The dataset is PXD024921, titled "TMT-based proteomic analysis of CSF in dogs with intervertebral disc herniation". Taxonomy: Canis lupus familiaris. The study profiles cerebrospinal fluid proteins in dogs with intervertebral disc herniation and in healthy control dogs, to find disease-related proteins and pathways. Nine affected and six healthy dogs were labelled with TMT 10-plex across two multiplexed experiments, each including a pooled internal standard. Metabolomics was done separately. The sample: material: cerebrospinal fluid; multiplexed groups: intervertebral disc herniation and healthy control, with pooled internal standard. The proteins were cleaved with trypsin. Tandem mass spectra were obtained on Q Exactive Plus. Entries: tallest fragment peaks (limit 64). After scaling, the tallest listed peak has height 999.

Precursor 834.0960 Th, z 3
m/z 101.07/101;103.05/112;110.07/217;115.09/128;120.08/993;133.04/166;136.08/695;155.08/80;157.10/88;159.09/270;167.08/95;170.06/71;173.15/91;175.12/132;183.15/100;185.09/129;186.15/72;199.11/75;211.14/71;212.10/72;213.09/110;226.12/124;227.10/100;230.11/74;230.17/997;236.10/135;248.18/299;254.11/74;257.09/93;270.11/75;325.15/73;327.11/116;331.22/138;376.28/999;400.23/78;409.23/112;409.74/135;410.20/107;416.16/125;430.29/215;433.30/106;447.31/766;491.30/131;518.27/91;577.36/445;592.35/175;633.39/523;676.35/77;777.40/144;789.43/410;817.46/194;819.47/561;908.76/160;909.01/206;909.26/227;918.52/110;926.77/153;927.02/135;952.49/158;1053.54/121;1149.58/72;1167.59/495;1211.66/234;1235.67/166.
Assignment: (tmt)-TVFPDYTNPSC(cam)AVWWAK(tmt)
Posterior probability: 0.99
Other candidates: n/a
Theoretical neutral mass: 2499.2662 Da
Precursor mass error: -0.0 ppm
Stretches of unproven order: P4-D5, P9-V13
Fragment assignments: 120.08 = immonium F, 133.04 = immonium C(cam), 136.08 = immonium Y, 157.10 = internal PS-CO, 159.09 = immonium W, 167.08 = internal PS-H2O, 185.09 = internal PS, 212.10 = internal NP, 213.09 = internal PD, 230.17 = whole tag, 331.22 = b1, 376.28 = y1, 416.16 = internal PSC(cam)A, 430.29 = b2, 447.31 = y2, 577.36 = b3, 633.39 = y3, 789.43 = b5, 819.47 = y4, 952.49 = b6, 1053.54 = b7, 1149.58 = b8-H2O, 1167.59 = b8